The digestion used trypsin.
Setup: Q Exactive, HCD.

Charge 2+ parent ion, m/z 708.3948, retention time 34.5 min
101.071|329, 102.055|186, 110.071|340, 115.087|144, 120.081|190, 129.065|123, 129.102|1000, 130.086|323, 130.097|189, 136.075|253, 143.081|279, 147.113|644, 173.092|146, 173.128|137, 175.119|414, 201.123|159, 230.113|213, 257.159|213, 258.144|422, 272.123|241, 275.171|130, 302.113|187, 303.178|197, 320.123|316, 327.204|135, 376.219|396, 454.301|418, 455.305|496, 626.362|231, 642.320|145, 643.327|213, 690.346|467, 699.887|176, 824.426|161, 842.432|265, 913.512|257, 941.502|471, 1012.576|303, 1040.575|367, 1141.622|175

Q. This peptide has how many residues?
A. 12 residues.

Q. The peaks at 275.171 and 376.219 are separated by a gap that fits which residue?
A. It works out to 101.048, which fits threonine (T) (residue mass 101.048).

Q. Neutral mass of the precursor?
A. Taking the proton mass 1.00728 off the m/z and then multiplying by 2 gives 1414.775 Da.

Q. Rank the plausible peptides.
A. RILQDESVVTQK
Estimated confidence: 99%
Alternatives: none

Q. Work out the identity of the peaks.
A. 147.113 y1; 275.171 y2; 376.219 y3; 626.362 b5; 842.432 b7; 941.502 b8; 1040.575 b9; 1141.622 b10; 129.102 y1-H2O; 130.086 y1-NH3; 257.159 y2-H2O; 258.144 y2-NH3; 824.426 b7-H2O; 913.512 a8; 1012.576 a9; 699.887 precursor-NH3++; 101.071 Imm-Q; 102.055 Imm-E

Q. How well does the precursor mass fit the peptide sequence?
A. We calculate m/z 708.3963, so the error is -2.1 ppm.

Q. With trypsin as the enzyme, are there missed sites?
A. 1, on the C-terminal side of R1.

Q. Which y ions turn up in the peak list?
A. y1, y2 and y3.

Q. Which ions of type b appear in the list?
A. b5, b7, b8, b9 and b10.